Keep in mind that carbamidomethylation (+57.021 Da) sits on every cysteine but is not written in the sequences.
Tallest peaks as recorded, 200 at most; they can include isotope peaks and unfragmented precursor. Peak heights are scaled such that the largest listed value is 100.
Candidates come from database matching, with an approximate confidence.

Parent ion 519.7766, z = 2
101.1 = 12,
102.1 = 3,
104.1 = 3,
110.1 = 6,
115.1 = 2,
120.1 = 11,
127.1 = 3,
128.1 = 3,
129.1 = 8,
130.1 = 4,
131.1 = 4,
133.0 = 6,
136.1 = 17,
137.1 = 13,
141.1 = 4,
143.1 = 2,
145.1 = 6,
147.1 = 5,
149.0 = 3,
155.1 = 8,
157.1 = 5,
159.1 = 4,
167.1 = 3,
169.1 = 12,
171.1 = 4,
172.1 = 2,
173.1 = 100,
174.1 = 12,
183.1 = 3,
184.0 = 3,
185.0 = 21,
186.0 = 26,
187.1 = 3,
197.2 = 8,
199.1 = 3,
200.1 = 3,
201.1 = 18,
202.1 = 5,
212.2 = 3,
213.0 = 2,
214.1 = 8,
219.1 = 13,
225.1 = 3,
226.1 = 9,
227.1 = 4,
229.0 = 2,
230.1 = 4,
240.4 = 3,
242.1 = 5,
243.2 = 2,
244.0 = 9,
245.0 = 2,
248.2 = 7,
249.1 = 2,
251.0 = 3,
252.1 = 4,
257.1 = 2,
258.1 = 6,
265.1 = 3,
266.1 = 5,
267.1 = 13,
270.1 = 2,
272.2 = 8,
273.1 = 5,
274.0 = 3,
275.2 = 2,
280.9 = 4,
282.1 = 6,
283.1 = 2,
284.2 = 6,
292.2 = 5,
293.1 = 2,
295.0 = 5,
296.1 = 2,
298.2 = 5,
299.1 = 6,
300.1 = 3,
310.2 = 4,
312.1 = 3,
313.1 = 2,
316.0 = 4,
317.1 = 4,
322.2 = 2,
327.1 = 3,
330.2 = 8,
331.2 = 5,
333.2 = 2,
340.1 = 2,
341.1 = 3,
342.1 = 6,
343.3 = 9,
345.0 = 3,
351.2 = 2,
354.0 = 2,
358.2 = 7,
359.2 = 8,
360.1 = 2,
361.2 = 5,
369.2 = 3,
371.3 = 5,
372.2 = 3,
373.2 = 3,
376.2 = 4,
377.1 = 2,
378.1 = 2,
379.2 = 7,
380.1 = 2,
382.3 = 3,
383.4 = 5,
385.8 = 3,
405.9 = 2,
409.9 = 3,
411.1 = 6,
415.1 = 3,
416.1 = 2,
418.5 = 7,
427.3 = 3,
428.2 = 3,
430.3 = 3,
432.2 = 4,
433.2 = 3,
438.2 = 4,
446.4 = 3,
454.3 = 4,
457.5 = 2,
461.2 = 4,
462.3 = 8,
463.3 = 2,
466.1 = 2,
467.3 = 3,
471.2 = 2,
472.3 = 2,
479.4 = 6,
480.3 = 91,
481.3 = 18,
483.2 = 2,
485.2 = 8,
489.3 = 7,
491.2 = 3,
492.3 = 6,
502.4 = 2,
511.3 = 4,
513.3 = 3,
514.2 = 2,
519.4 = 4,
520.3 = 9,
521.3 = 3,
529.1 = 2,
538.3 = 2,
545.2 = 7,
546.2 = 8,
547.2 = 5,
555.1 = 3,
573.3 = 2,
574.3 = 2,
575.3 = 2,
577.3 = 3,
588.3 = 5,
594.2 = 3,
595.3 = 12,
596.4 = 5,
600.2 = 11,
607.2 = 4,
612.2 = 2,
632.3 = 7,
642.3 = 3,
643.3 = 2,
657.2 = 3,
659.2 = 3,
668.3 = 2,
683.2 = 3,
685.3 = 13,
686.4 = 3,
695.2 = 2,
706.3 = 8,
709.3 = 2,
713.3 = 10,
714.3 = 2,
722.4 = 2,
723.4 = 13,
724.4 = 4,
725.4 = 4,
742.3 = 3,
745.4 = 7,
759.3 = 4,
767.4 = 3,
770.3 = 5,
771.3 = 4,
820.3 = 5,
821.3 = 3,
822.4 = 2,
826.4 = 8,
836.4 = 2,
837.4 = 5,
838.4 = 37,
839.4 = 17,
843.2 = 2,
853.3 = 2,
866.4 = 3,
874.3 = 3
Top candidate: SLDQDPVVR[+10.0083]
Conf.: 0.99
Modifications: a heavy SILAC label on R9 | Chemical formula: C37[13C]6H73N9[15N]4O16 | Calculated monoisotopic mass: 1037.5381 Da | Precursor mass error: +0.5 ppm | Matched intensity: 31% | Cleavages seen: 6 of 8 | Neutral mass: 1037.539 Da | Order not shown by the fragments: S1-L2, P6-V7
Ions assigned: 173.1 (a2) | 183.1 (b2-18) | 185.0 (y1) | 201.1 (b2) | 267.1 (y2-17) | 284.2 (y2) | 480.3 (y4) | 481.3 (y4 isotope) | 595.3 (y5) | 596.4 (y5 isotope) | 723.4 (y6) | 724.4 (y6 isotope) | 826.4 (a8) | 838.4 (y7) | 839.4 (y7 isotope)

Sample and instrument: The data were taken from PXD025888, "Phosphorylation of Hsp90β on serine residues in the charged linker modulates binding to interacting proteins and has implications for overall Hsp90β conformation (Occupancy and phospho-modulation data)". Sample origin: Homo sapiens. Note that the instrument was Orbitrap Fusion. The fragment scans are low resolution (about ±0.5 m/z).